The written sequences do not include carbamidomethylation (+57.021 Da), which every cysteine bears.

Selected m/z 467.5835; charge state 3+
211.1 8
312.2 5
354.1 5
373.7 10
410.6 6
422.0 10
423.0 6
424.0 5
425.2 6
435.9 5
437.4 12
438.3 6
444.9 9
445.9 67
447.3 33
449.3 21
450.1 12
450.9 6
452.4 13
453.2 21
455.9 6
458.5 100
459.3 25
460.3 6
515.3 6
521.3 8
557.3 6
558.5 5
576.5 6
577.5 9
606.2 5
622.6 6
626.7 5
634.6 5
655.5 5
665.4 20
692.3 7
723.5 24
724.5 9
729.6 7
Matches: unassigned
Observed mass: 1399.729 Da

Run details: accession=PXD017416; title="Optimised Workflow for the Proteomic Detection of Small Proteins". Species sampled: Bacillus subtilis subsp. subtilis str. 168. Sample conditions: strain: 168 trp+; material: cells; extract: Lys-C digest; method: LTQ Orbitrap Elite, CID. MS2 fragmentation method: CID. Fragment masses are of low resolution, good to about 0.5 m/z.